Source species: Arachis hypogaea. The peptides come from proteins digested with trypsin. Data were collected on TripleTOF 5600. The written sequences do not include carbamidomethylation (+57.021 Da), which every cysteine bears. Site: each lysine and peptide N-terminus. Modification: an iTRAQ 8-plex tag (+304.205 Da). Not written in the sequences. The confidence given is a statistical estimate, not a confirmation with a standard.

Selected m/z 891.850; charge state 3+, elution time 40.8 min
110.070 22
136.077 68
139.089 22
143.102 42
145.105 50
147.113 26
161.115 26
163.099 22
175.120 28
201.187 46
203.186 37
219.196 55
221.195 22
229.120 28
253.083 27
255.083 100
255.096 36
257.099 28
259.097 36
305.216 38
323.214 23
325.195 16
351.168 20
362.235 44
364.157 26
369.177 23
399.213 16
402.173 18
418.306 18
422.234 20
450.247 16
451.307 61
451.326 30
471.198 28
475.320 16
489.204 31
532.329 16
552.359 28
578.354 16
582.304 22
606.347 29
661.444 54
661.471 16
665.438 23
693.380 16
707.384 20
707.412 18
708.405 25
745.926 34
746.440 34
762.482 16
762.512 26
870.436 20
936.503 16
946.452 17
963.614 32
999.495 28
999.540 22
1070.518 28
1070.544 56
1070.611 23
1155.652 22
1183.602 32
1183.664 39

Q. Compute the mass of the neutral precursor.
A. 2672.528 Da, calculated as (m/z − 1.00728) × 3.

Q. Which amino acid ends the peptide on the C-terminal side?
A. Lysine, symbol K.

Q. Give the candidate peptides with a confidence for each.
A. GPFTYEALPPSSVNFTPLK (high)

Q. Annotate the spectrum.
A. y1 451.326, y3 661.444, y4 762.512, y11++ 745.926, b1 362.235, b3 606.347, b4 707.412, b6 999.495, b7 1070.544, a3 578.354, int(PPSS) 369.177, Y immonium 136.077

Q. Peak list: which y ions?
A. y1, y3, y4 and y11.